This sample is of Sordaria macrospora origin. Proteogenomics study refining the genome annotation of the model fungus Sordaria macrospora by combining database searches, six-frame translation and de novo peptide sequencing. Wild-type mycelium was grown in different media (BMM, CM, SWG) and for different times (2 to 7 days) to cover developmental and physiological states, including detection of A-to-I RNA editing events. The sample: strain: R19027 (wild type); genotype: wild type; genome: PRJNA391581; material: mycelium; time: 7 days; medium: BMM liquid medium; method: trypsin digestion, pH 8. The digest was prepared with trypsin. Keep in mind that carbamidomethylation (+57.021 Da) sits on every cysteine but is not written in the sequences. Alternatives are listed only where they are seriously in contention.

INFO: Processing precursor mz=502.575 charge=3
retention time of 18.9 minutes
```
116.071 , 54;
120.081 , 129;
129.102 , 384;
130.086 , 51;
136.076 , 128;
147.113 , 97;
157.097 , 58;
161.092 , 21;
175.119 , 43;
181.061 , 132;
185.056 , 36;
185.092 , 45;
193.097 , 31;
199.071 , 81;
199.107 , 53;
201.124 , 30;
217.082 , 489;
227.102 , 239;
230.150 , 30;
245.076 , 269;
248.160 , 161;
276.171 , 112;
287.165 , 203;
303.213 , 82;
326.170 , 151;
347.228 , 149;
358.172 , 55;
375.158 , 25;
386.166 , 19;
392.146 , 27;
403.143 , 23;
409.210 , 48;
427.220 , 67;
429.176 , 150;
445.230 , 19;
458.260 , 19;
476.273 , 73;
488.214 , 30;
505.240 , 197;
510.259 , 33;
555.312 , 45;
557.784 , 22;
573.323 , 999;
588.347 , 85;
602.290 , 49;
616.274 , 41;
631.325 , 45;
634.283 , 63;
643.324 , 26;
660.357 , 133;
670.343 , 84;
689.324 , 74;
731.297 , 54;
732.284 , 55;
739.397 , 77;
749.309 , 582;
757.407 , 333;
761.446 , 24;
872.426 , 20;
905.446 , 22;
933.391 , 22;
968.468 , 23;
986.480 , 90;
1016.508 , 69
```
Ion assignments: y2-NH3^2 = 116.071, imm(F) = 120.081, y1-H2O = 129.102, y1-NH3 = 130.086, y1 = 147.113, internal PS-CO = 157.097, internal PS = 185.092, internal PE-CO = 199.107, internal VT = 201.124, a2 = 217.082, internal PE = 227.102, y2-H2O = 230.150, b2 = 245.076, y2 = 248.160, internal FK = 276.171, y5^2 = 287.165, internal PEV = 326.170, y3 = 347.228, internal KND = 358.172, b6^2 = 375.158, b3 = 392.146, internal PEVT = 427.220, y4-H2O = 458.260, y4 = 476.273, internal FKND = 505.240, internal PSPEV = 510.259, y5-H2O = 555.312, y10^2 = 557.784, y5 = 573.323, b5-H2O = 616.274, y11^2 = 631.325, b5 = 634.283, y6-NH3 = 643.324, y6 = 660.357, b6-H2O = 731.297, b6-NH3 = 732.284, y7-H2O = 739.397, b6 = 749.309, y7 = 757.407, b8 = 933.391, y9-H2O = 968.468, y9 = 986.480
Assignment: DEFKNDPSPEVTK
P(correct): 99%
Modified residues: none | Chemical formula: C65H100N16O25 | Theoretical neutral mass: 1504.7046 Da | Explained intensity: 82% | Bonds covered: 11 of 12 | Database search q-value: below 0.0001 | Protein: Protein SSH4 (SMACR_08383, A0A8S8ZRV3) | Location: 621-633 | Neutral mass: 1504.703 Da | Stretches of unproven order: D1-E2